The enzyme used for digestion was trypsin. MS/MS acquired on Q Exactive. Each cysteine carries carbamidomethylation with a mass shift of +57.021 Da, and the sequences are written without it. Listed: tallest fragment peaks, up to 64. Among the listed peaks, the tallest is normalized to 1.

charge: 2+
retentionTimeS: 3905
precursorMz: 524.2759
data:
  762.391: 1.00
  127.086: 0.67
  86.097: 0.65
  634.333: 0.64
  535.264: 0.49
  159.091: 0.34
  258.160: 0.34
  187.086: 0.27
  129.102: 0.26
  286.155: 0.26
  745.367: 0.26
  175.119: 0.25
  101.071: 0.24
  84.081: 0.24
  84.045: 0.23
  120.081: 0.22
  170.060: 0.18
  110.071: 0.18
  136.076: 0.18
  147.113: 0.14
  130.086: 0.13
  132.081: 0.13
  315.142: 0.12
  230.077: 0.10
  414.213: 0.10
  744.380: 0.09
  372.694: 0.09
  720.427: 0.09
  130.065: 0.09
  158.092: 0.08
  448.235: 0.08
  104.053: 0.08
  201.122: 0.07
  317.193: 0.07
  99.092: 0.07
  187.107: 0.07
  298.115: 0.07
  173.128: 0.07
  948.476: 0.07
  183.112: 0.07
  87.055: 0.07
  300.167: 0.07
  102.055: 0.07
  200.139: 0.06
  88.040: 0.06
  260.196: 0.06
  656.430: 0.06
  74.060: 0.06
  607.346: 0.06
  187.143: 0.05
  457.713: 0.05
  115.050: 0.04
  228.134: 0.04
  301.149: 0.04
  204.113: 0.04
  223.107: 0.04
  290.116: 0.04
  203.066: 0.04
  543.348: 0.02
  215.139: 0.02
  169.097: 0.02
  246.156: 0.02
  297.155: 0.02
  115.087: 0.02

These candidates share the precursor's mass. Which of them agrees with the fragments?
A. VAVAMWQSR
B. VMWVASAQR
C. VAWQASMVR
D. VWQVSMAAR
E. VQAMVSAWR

(D)
Number of matched b and y ions: 2 for A, 3 for B, 2 for C, 10 for D and 3 for E.

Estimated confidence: 99%
Fragment annotation: immonium Q-NH3 at 84.05 | immonium Q at 101.07 | immonium M at 104.05 | y1-NH3 at 158.09 | immonium W at 159.09 | internal VS-H2O at 169.10 | y1 at 175.12 | internal VS at 187.11 | internal QV-CO at 200.14 | internal QV at 228.13 | y2 at 246.16 | a2 at 258.16 | b2 at 286.16 | internal SMA at 290.12 | y3-NH3 at 300.17 | internal WQ at 315.14 | y3 at 317.19 | y7-H2O++ at 372.69 | b3 at 414.21 | y4 at 448.24 | y5 at 535.26 | y6 at 634.33 | y7-H2O at 744.38 | y7-NH3 at 745.37 | y7 at 762.39 | y8 at 948.48